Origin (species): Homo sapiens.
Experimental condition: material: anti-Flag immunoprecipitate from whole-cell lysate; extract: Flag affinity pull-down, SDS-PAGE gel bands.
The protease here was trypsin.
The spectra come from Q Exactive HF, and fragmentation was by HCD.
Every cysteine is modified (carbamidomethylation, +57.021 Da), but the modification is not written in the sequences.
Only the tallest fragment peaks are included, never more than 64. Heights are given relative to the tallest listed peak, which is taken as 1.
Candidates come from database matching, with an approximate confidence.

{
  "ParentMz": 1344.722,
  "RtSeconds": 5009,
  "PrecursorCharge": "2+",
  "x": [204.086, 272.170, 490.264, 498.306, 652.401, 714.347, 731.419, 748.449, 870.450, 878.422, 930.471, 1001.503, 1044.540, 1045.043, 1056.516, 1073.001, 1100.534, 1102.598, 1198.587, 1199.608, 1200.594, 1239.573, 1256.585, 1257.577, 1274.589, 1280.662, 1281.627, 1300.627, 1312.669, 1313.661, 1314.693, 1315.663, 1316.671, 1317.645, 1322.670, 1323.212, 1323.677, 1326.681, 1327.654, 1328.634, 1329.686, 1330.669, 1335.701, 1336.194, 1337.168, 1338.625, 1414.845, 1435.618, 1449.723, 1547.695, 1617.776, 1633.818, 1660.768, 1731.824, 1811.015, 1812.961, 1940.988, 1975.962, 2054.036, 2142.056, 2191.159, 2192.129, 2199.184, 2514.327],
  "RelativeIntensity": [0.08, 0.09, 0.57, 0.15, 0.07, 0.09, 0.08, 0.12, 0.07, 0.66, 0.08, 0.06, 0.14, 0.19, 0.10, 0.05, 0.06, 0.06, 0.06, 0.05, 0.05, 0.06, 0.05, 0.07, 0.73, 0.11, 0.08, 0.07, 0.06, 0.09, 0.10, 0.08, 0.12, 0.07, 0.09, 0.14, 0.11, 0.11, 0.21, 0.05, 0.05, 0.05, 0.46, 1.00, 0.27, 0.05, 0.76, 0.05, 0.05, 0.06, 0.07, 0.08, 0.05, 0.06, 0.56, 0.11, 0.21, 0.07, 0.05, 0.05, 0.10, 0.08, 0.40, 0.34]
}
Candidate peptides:
- LRVEHLPLLTIEPPSDSSVDLSDR	very likely
PTMs: none | Molecular formula: C117H194N32O40 | Calculated mass: 2687.4130 Da | From protein: IQ motif and SEC7 domain-containing protein 1 (IQSEC1, Q6DN90) | Protein positions: 372-395 | Taxon: Homo sapiens | Neutral mass: 2687.429 Da
Fragment ions: 490.264 = y4, 498.306 = b4, 731.419 = b6-NH3, 748.449 = b6, 878.422 = y8, 1256.585 = y12-H2O, 1257.577 = y12-NH3, 1274.589 = y12, 1335.701 = precursor-H2O++, 1336.194 = precursor-NH3++, 1414.845 = b12, 1617.776 = y15, 1811.015 = b16, 1940.988 = y18, 2199.184 = b20, 2514.327 = b23